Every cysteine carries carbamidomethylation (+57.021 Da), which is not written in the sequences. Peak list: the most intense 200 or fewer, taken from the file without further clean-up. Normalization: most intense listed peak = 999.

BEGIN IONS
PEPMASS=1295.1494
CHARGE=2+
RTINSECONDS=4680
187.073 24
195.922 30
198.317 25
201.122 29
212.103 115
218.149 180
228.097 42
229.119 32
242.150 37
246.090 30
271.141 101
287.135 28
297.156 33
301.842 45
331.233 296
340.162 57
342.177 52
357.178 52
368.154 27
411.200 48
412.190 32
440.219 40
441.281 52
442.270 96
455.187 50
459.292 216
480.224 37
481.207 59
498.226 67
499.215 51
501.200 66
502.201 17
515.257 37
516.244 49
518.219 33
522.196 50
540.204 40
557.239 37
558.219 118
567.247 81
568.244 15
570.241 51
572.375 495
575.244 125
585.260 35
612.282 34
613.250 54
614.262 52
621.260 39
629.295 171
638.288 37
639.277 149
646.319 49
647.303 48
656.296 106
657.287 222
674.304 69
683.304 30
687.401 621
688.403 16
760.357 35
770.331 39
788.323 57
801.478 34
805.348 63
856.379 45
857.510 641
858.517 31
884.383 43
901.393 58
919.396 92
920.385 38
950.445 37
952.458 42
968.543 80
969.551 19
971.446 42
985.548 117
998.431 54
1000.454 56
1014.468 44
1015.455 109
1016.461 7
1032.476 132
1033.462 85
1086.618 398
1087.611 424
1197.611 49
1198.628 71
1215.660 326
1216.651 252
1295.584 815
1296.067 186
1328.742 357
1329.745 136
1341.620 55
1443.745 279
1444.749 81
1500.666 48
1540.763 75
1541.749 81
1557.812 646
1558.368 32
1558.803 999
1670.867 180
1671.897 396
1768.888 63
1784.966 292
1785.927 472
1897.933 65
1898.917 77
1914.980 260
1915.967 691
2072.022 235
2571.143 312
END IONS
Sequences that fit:
  ASSSANGVMNINDLETQGIDLQIAK	99%
Molecular formula: C107H181N31O41S; Theoretical neutral mass: 2588.2752 Da; Precursor error: +3.5 ppm; Matched intensity: 61%; Order taken from the database: A1-N6, G18-I19, A24-K25
Marked peaks: 1558.803 = y14 iso1, 1915.967 = y17, 1557.812 = y14, 857.510 = y8, 687.401 = y6, 572.375 = y5, 1086.618 = y10, 1328.742 = y12, 1215.660 = y11, 331.233 = y3, 1784.966 = y16, 1443.745 = y13, 657.287 = b8-NH3, 459.292 = y4, 218.149 = y2, 1670.867 = y15, 1329.745 = y12 iso1, 1032.476 = b11, 575.244 = b7, 558.219 = b7-NH3, 985.548 = y9, 1015.455 = b11-NH3, 656.296 = b8-H2O, 271.141 = internal NGV, 442.270 = y4-NH3, 919.396 = b10, 1444.749 = y13 iso1, 968.543 = y9-NH3, 1540.763 = y14-NH3, 1198.628 = y11-NH3, 674.304 = b8, 501.200 = b6-NH3, 1897.933 = y17-H2O, 805.348 = b9, 901.393 = b10-H2O, 788.323 = b9-NH3, 357.178 = internal DLQ, 441.281 = y4-H2O, 342.177 = internal NIN, 646.319 = a8, 1014.468 = b11-H2O, 228.097 = b3-H2O, 557.239 = b7-H2O, 242.150 = internal LQ, 518.219 = b6, 229.119 = internal DL, 858.517 = y8 iso1, 246.090 = internal MN, 201.122 = y2-NH3, 287.135 = internal TQG, 969.551 = y9-NH3 iso1, 502.201 = b6-NH3 iso1, 688.403 = y6 iso1, 1016.461 = b11-NH3 iso1

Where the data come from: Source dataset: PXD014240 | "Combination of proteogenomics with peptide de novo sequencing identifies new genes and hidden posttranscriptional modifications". Organism: Sordaria macrospora. Digestion of the proteins employed trypsin.